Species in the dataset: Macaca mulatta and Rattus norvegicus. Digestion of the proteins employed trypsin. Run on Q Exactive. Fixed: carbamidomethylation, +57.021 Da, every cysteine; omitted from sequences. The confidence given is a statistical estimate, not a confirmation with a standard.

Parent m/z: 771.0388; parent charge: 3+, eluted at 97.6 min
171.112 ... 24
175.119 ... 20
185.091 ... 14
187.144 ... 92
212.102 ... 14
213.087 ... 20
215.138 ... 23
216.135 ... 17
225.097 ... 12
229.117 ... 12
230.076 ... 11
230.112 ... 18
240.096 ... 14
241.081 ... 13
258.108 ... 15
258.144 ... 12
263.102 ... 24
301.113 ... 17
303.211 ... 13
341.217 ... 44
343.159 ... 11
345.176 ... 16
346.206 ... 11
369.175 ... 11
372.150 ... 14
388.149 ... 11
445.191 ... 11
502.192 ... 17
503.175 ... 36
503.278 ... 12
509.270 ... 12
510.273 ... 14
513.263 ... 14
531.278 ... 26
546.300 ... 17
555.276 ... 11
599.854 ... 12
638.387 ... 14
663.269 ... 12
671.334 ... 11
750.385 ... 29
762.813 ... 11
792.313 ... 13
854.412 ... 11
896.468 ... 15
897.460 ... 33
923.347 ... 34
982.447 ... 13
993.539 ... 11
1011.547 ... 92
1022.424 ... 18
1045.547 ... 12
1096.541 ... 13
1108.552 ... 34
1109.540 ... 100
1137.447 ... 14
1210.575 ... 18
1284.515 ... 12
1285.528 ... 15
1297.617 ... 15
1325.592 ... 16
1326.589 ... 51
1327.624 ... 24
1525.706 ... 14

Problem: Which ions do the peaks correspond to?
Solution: {"b2": 171.112, "y1": 175.119, "internal GGD": 230.076, "internal DAA": 258.108, "internal GGDA": 301.113, "y2": 303.211, "b4": 343.159, "internal AATT": 345.176, "y5": 546.300, "y10(2+)": 555.276, "y7": 750.385, "y16-18(2+)": 854.412, "y8": 897.460, "y10": 1109.540, "y11": 1210.575, "y12": 1297.617, "y14": 1525.706}

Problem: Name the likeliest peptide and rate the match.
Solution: IGGDAATTVNNSTPDFGFGGQ(+0.98)KR, probable, 95%

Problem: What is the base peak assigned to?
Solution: The peak at m/z 1109.540 belongs to y10, i.e. the last 10 residues (PDFGFGGQKR), charge 1+.